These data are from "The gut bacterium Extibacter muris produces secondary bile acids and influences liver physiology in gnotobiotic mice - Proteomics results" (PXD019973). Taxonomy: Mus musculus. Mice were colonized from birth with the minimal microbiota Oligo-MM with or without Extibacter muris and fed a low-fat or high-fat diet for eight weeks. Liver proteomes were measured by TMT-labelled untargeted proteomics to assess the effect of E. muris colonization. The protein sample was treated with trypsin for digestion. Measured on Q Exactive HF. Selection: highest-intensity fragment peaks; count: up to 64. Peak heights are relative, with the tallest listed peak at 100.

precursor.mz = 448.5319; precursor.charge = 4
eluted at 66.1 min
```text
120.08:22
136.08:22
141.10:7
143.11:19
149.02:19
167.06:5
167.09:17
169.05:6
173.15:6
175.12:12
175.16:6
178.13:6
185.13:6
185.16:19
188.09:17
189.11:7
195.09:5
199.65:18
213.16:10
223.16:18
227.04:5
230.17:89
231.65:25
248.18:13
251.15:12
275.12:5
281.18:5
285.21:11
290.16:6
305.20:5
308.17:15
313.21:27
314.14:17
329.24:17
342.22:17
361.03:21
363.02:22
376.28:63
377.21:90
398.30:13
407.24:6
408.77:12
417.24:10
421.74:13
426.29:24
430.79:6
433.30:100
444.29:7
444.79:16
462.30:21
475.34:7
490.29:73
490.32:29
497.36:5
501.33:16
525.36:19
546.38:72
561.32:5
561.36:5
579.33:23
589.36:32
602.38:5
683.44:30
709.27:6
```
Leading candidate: (+229.16)-M(+15.99)IVIVLGHHLGK(+229.16) 0.99
PTMs: a TMT 6/10/11-plex tag on the N-terminus, oxidation on M1 and a TMT 6/10/11-plex tag on K12 | Chemical formula: C77[13C]8H145N19[15N]2O18S | Calculated monoisotopic mass: 1790.1006 Da | Mass error: -1.2 ppm | Intensity explained: 52% | Backbone bonds with an ion: 7 of 11 | Neutral mass: 1790.098 Da | Order not shown by the fragments: I4-H8
Annotation: y2 at 433.30, b1 at 377.21, intact tag at 230.17, b2 at 490.29, y3 at 546.38, y1 at 376.28, b3 at 589.36, y4 at 683.44, b2-CH4SO at 426.29, a2 at 462.30, b3-CH4SO at 525.36, y4++ at 342.22, int LGH at 308.17, int VLGH at 407.24, a3 at 561.36